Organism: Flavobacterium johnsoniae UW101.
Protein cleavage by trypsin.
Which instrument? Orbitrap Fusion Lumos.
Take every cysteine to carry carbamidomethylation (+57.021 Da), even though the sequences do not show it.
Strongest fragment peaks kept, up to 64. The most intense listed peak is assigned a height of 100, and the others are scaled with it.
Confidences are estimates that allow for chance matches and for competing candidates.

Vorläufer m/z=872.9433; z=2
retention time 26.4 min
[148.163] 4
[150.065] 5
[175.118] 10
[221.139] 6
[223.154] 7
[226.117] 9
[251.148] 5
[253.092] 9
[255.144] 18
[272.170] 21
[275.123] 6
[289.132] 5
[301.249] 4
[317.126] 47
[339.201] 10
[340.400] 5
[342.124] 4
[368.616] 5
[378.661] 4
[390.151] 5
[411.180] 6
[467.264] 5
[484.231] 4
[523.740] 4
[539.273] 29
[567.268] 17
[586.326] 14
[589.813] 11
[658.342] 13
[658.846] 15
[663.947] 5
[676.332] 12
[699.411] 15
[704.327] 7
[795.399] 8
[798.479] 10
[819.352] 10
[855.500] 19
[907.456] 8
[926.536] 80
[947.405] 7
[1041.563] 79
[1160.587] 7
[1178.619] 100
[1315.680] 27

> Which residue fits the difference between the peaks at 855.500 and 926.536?
Peak-to-peak difference 71.036; matches alanine (A), residue mass 71.037.

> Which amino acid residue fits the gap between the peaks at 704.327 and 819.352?
gap=115.025; residue=aspartate (D); residue mass=115.027

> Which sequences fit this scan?
GVCLHHDAGVLGSAVPR (prob. 99%)

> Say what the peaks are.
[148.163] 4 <?>
[150.065] 5 <?>
[175.118] 10 <y1>
[221.139] 6 <?>
[223.154] 7 <internal-LH-CO>
[226.117] 9 <?>
[251.148] 5 <internal-LH>
[253.092] 9 <internal-HD>
[255.144] 18 <y2-NH3>
[272.170] 21 <y2>
[275.123] 6 <internal-HH>
[289.132] 5 <a3>
[301.249] 4 <?>
[317.126] 47 <b3>
[339.201] 10 <?>
[340.400] 5 <?>
[342.124] 4 <?>
[368.616] 5 <?>
[378.661] 4 <?>
[390.151] 5 <internal-HHD>
[411.180] 6 <internal-CLH>
[467.264] 5 <?>
[484.231] 4 <?>
[523.740] 4 <b10^2>
[539.273] 29 <a5>
[567.268] 17 <b5>
[586.326] 14 <y6>
[589.813] 11 <y12^2>
[658.342] 13 <y13^2>
[658.846] 15 <y13^2+i>
[663.947] 5 <?>
[676.332] 12 <a6>
[699.411] 15 <y7>
[704.327] 7 <b6>
[795.399] 8 <?>
[798.479] 10 <y8>
[819.352] 10 <b7>
[855.500] 19 <y9>
[907.456] 8 <?>
[926.536] 80 <y10>
[947.405] 7 <b9>
[1041.563] 79 <y11>
[1160.587] 7 <?>
[1178.619] 100 <y12>
[1315.680] 27 <y13>

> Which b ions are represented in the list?
b3, b5, b6, b7, b9 and b10.

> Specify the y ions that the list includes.
y1, y2, y6, y7, y8, y9, y10, y11, y12 and y13.